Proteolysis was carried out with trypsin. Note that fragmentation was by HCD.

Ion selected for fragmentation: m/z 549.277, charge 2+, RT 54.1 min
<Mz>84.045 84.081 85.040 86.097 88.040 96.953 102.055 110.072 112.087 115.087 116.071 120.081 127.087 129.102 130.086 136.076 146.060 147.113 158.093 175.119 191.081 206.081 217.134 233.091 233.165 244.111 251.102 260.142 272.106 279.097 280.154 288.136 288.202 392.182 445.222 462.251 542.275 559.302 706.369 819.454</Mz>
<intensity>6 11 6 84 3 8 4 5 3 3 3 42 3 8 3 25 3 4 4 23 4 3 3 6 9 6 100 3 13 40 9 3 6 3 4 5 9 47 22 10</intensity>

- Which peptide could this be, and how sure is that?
  DYLFPC(pam)LR
Reliability: good
Could also be: none

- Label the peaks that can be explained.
  251.102  a2
86.097  imm. L/I
559.302  y4
120.081  imm. F
279.097  b2
136.076  imm. Y
175.119  y1
706.369  y5
272.106  int(PC(pam))
819.454  y6
542.275  y4-NH3
280.154  y4++
244.111  int(PC(pam)-CO)
288.202  y2
462.251  y3
445.222  y3-NH3
158.093  y1-NH3
112.087  imm. R-NH3
392.182  b3
88.040  a1
288.136  int(C(pam)L)
260.142  int(C(pam)L-CO)

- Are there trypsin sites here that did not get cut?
  No.